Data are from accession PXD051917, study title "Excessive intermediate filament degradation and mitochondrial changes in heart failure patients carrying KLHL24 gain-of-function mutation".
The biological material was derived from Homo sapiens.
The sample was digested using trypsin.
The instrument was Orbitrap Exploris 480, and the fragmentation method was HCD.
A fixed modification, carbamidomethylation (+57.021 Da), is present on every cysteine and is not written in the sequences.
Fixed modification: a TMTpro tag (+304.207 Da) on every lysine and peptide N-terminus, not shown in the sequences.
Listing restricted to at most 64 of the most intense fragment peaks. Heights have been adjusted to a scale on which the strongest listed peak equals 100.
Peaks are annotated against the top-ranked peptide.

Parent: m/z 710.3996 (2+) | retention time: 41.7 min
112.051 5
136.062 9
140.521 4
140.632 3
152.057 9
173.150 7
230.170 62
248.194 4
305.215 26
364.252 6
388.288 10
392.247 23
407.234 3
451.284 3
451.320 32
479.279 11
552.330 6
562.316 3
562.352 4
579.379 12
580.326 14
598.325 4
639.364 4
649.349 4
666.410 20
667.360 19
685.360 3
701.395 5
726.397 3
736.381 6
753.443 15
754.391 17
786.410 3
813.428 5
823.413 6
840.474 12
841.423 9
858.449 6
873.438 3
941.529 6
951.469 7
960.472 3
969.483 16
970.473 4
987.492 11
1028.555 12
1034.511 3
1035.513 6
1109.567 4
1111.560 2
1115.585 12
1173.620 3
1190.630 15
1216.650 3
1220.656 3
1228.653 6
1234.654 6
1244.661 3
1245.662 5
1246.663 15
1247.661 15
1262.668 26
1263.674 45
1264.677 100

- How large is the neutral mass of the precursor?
  Taking the proton mass 1.00728 off the m/z and then multiplying by 2 gives 1418.785 Da.

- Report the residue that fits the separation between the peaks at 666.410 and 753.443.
  The difference is 87.033, which corresponds to serine (S), residue mass 87.032.

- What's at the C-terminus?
  Lysine, written K.

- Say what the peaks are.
  451.320: y1 | 579.379: y2 | 666.410: y3 | 753.443: y4 | 840.474: y5 | 941.529: y6 | 1028.555: y7 | 392.247: b1 | 479.279: b2 | 580.326: b3 | 667.360: b4 | 754.391: b5 | 841.423: b6 | 969.483: b7 | 562.352: y2-NH3 | 562.316: b3-H2O | 649.349: b4-H2O | 736.381: b5-H2O | 823.413: b6-H2O | 951.469: b7-H2O | 364.252: a1 | 451.284: a2 | 552.330: a3 | 639.364: a4 | 726.397: a5 | 813.428: a6 | 701.395: parent-H2O 2+ | 305.215: whole tag

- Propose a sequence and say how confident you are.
    SSTSSSQK | high, 99%

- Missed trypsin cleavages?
  No missed cleavages.